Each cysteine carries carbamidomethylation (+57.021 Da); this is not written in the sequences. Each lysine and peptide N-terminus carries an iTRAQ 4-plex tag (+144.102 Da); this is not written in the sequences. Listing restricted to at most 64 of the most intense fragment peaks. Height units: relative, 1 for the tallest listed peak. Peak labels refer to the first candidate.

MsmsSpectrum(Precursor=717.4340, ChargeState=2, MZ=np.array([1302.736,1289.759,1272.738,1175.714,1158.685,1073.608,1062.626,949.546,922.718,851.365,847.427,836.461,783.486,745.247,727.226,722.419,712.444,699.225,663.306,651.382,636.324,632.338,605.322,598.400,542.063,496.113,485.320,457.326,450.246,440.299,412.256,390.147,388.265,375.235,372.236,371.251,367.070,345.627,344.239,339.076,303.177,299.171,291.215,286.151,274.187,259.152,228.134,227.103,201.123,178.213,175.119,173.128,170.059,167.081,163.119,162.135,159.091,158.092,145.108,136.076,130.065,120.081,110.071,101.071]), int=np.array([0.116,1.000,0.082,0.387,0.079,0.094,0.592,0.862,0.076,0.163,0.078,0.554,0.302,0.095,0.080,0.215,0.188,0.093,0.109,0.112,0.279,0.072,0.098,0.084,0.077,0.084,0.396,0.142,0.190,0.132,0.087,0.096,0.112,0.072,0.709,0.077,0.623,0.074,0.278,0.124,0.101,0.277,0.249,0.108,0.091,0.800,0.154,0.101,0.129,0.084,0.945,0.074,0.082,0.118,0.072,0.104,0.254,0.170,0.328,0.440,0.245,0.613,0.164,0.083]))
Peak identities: 136.076 is Imm-Y, 145.108 is cleaved tag, 158.092 is y1-NH3, 173.128 is internal-TV-CO, 175.119 is y1, 201.123 is internal-TV, 228.134 is internal-LN, 259.152 is b1, 274.187 is y2, 299.171 is internal-LNA, 344.239 is a2, 372.236 is b2, 375.235 is y3, 412.256 is internal-LLNA, 457.326 is a3, 485.320 is b3, 598.400 is b4, 651.382 is y5, 712.444 is b5, 722.419 is y6, 783.486 is b6, 836.461 is y7, 949.546 is y8, 1062.626 is y9, 1158.685 is y10-NH3, 1175.714 is y10
Match: NLLLNALYTVR, 99%
Elemental formula: C63[13C]3H112N17[15N]O17
Calculated mass: 1432.8524 Da
Cleavages seen: 9 of 10
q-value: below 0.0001
Species: Mus musculus
Precursor neutral mass: 1432.853 Da
Residues the ladder does not order: L7-Y8

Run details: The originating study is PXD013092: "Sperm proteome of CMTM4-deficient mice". Organism: Mus musculus. Proteins were digested with trypsin. Data were collected on Q Exactive.